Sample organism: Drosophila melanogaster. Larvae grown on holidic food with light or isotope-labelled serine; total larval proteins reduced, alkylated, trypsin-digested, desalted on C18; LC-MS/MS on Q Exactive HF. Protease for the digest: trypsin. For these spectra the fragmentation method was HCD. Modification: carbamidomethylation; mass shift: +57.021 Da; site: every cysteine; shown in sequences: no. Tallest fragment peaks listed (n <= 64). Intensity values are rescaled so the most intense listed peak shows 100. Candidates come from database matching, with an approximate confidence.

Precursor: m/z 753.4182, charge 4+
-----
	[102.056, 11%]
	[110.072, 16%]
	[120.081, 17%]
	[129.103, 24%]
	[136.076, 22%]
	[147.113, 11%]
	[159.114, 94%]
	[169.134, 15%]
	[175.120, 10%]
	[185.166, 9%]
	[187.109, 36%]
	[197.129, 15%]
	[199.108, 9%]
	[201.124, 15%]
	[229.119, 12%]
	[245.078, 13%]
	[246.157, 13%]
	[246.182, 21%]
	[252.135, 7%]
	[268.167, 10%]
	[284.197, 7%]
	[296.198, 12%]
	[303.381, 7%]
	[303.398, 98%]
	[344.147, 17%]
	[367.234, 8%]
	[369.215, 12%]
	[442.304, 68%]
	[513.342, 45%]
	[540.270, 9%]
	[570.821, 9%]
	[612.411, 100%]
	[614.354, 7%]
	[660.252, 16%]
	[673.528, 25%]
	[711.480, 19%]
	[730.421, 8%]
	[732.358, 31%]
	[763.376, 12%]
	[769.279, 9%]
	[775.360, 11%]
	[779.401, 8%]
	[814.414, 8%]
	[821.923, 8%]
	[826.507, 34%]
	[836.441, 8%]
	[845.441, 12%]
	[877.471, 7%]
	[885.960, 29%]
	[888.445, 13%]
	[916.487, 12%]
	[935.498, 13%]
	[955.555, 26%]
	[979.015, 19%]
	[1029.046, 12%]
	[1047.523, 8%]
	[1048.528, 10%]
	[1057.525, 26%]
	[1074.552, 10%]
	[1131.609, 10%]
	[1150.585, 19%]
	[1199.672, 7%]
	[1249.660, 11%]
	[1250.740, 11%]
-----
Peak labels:
| m/z | ion |
|---|---|
| 147.11 | y1+ +K |
| 246.18 | y2+ +V |
| 442.30 | y4+ +PV |
| 513.34 | y5+ +A |
| 612.41 | y6+ +V |
| 711.48 | y7+ +V |
| 826.51 | y8+ +D |
| 955.56 | y9+ +E |
| 1250.74 | y12+ +PVV |
| 187.11 | b2+ +SV |
| 779.40 | b8+ |
| 979.02 | b19++ |
| 1150.59 | b22++ +VED |
| 1249.66 | b24++ +VV |
| 129.10 | y1-H2O+ |
| 821.92 | b16-NH3++ |
| 159.11 | a2+ |
| 169.13 | internal VP-CO |
| 197.13 | internal VP |
| 199.11 | internal PT |
| 201.12 | internal SL |
| 229.12 | internal VE |
| 245.08 | internal ED |
| 268.17 | internal VAP |
| 296.20 | internal PVV |
| 344.15 | internal VED |
| 367.23 | internal VVAP |
| 369.22 | internal VPTA |
| 540.27 | internal PVVED |
| 102.06 | imm(E) |
| 110.07 | imm(H) |
Ranked matches:
* SVPTAVSHQSLTQVHSTPVVEDVVAPVVK [fairly confident]
Modifications: none | Share of listed intensity explained: 59% | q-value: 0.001 | From protein: LP19160p (Dmel\CG13044, Q9VV23) | Position in protein: 51-79 | Species: Drosophila melanogaster | Measured neutral mass: 3009.644 Da | Order not shown by the fragments: S1-V2, P3-H8, Q9-T17, P18-V19, P26-V27